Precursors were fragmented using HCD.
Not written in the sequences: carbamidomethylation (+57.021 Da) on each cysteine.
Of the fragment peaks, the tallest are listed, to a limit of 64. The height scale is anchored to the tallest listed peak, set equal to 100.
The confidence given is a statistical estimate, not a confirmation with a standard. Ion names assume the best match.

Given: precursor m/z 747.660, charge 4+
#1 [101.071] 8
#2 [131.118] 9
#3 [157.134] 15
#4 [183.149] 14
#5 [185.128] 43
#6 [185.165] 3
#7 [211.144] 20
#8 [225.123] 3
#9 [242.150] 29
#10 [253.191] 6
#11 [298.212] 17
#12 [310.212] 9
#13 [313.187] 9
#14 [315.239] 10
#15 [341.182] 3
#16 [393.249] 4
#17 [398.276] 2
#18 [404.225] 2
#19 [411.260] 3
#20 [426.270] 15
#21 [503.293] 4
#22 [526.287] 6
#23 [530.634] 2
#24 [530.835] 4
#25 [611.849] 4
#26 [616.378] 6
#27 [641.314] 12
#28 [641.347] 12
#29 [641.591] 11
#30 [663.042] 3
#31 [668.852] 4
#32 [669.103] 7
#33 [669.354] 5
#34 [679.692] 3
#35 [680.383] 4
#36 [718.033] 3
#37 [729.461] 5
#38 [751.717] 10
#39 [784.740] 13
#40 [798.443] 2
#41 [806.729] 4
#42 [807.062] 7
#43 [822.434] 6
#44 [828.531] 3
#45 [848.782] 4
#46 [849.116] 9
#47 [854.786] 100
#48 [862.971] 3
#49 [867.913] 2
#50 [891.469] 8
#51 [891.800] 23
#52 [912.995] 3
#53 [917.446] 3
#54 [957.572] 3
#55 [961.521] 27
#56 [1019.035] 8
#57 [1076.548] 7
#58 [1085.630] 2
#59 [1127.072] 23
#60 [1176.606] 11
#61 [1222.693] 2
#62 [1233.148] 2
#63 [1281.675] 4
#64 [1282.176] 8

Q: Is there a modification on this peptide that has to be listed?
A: Modifications to report: none.

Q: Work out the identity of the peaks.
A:
854.786	y22+++
185.128	b2
242.150	int(LQ)
961.521	y16++
1127.072	y19++
211.144	int(PL)
298.212	b3
426.270	b4
157.134	a2
183.149	int(PL-CO)
784.740	y20+++
641.347	y16+++
641.314	int(PLVTDD)
1176.606	y20++
751.717	y19+++
313.187	int(ALQ)
310.212	int(PLV)
1019.035	y17++
101.071	Q immonium
1282.176	y22++ isotope
1076.548	y18++
616.378	y5
526.287	int(PLVTD)
822.434	y21+++
729.461	y6
611.849	y10++
503.293	y4
680.383	y11++
1281.675	y22++
679.692	y17+++
957.572	y8
411.260	int(PLVT)
828.531	y7
718.033	y18+++
912.995	y15++
798.443	y13++
398.276	a4
404.225	y3
1222.693	y10
1233.148	y21++
1085.630	y9

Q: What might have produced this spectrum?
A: IALQPLVTDDPTQVHHHQEVILVQTR
Certainty: 99%

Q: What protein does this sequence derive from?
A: Transcriptional repressor protein YY1 (YY1, P25490), residues 84 to 109.

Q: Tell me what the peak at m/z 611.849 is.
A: m/z 611.849 is identified as y10++, representing the last 10 residues (HQEVILVQTR), charge 2+.

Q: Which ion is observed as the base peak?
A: The ion y22+++ accounts for m/z 854.786: the last 22 residues (PLVTDDPTQVHHHQEVILVQTR), charge 3+.

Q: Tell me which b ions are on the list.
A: b2, b3 and b4.